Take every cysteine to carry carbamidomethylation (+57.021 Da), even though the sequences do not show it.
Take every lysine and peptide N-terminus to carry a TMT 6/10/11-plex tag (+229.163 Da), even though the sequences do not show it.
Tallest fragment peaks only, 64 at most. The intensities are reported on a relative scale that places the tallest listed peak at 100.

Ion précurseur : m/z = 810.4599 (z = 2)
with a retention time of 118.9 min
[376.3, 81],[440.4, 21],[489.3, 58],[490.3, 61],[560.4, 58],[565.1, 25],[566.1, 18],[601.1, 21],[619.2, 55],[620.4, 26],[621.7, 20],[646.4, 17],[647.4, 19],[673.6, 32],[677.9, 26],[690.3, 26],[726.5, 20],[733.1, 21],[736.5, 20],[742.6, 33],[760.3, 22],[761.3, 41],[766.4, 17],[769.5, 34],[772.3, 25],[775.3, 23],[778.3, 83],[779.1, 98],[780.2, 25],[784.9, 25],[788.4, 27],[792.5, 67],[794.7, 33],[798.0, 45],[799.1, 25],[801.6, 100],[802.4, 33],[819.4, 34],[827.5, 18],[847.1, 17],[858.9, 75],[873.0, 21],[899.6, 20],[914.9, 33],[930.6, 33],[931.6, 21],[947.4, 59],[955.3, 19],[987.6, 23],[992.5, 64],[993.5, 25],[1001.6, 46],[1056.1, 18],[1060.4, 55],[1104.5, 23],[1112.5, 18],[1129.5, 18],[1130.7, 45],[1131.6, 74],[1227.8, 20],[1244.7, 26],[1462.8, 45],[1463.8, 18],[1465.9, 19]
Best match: MEEAEQLALK
Certainty: 0.99
Mods: only the fixed ones | Elemental formula: C65[13C]8H124N14[15N]2O22S | Calculated mass: 1618.9006 Da | Error: +2.9 ppm | Share of listed intensity explained: 34% | Cleavages seen: 8 of 9 | Observed mass: 1618.905 Da | Stretches of unproven order: M1-E2
Assigned peaks: 376.3 (y1) | 1131.6 (b8) | 490.3 (b2) | 947.4 (b6) | 560.4 (y3) | 489.3 (y2) | 1060.4 (b7) | 619.2 (b3) | 1001.6 (y7) | 1130.7 (y8) | 819.4 (b5) | 930.6 (y6) | 673.6 (y4) | 1244.7 (b9) | 690.3 (b4) | 931.6 (y6 isotope)

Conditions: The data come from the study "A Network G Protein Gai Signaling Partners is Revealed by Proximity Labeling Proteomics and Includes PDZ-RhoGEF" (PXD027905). Source species: Homo sapiens. Protease for the digest: trypsin. The instrument in this experiment was Orbitrap Fusion; ions were fragmented by CID. Fragment m/z values are accurate only to about 0.5.